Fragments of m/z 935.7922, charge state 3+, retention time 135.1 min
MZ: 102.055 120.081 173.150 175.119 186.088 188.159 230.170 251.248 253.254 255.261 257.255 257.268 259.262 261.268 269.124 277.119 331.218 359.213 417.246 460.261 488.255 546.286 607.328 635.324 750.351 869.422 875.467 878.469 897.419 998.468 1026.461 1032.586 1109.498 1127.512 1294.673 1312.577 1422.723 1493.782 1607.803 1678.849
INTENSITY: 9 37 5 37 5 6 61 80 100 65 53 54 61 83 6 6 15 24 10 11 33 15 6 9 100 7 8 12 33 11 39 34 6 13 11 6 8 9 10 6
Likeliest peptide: (tmt)-EEFDFETANAQFDK(tmt)EEIER
Posterior probability: 99%
Chemical formula: C118[13C]8H187N27[15N]2O43
Mass error: +0.0 ppm
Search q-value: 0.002
Source protein: Protein LSM14 (MGAL_10B056198, A0A8B6BXL3)
Protein positions: 306-324
Precursor neutral mass: 2804.355 Da
Specificity: one end was not made by the enzyme
Labelled peaks: {"y1 +R": 175.119, "y3 +IE": 417.246, "y4 +E": 546.286, "y6 +K(tmt)E": 1032.586, "y8 +FD": 1294.673, "y9 +Q": 1422.723, "y10 +A": 1493.782, "y11 +N": 1607.803, "y12 +A": 1678.849, "b1 +(tmt)-E": 359.213, "b2 +E": 488.255, "b3 +F": 635.324, "b4 +D": 750.351, "b5 +F": 897.419, "b6 +E": 1026.461, "b7 +T": 1127.512, "b9 +AN": 1312.577, "b7-H2O": 1109.498, "a1": 331.218, "a2": 460.261, "a3": 607.328, "a5": 869.422, "a6": 998.468, "int AN": 186.088, "int EF": 277.119, "immonium E": 102.055, "immonium F": 120.081, "whole tag": 230.170}

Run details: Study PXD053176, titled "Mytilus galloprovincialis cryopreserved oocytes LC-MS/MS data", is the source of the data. This one is from Mytilus galloprovincialis. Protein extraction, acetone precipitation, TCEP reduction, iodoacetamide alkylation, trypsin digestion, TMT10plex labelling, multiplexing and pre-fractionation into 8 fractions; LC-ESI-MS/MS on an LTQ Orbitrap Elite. Proteolysis was carried out with trypsin. MS instrument: LTQ Orbitrap Elite.